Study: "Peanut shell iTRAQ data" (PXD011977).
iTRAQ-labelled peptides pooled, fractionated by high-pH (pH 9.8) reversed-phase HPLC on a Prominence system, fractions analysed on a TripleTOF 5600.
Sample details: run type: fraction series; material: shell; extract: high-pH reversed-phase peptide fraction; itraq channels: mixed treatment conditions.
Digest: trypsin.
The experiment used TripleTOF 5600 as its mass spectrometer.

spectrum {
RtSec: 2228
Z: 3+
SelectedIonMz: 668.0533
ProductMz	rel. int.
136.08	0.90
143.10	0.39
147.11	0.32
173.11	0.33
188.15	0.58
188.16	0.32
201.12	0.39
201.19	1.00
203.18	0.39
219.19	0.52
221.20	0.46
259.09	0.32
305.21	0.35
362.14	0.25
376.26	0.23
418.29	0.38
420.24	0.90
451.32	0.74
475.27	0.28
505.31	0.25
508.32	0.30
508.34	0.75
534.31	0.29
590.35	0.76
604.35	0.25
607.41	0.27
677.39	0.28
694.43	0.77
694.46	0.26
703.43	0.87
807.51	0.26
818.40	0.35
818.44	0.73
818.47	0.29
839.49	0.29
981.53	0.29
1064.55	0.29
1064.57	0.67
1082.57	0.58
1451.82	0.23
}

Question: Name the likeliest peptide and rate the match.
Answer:
* (itraq8)-DLGLDYTIISVGK(itraq8) - confident

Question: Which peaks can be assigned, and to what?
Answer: 305.21 -> cleaved tag, 420.24 -> b1, 451.32 -> y1, 508.34 -> y2, 590.35 -> b3, 607.41 -> y3, 694.43 -> y4, 703.43 -> b4, 807.51 -> y5, 818.47 -> b5, 981.53 -> b6, 1064.55 -> b7-H2O, 1082.57 -> b7, 1451.82 -> y11-H2O

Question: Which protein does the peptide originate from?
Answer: F-ATPase gamma subunit (Ahy_A04g021217, A0A445DJL9), residues 261 to 273; it is shared, with other genes numbering 3.